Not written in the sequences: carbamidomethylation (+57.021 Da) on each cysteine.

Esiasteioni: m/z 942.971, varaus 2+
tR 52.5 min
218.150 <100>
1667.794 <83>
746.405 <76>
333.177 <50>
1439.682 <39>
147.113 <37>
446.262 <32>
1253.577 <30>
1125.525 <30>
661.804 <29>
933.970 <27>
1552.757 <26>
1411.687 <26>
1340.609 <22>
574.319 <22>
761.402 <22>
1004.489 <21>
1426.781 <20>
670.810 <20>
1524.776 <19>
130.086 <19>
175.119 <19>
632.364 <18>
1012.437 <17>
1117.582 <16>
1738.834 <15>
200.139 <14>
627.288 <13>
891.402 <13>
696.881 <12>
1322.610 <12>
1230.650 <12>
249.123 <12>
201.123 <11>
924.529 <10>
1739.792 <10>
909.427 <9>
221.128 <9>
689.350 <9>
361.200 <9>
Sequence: FTDEYREALQSVIDAK, 99%
Modified residues: none
Chemical formula: C83H129N21O29
Calculated mass: 1883.9265 Da
Explained intensity: 75%
Bonds covered: 11 of 15
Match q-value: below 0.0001
Fragment assignments:
m/z 147.113: y1
m/z 218.150: y2
m/z 333.177: y3
m/z 446.262: y4
m/z 632.364: y6
m/z 696.881: y12^2
m/z 761.402: y13^2
m/z 249.123: b2
m/z 1012.437: b8
m/z 1125.525: b9
m/z 1253.577: b10
m/z 627.288: b10^2
m/z 1340.609: b11
m/z 670.810: b11^2
m/z 1439.682: b12
m/z 1552.757: b13
m/z 1667.794: b14
m/z 1738.834: b15
m/z 130.086: y1-17
m/z 200.139: y2-18
m/z 201.123: y2-17
m/z 1322.610: b11-18
m/z 661.804: b11-18^2
m/z 221.128: a2
m/z 1411.687: a12
m/z 1524.776: a13
m/z 933.970: prec-18^2

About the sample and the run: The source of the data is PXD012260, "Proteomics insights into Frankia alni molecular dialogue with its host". The sample derives from Frankia alni ACN14a. Conditions of this sample: strain: ACN14a. Digestion enzyme: trypsin. Instrument of acquisition: Q Exactive.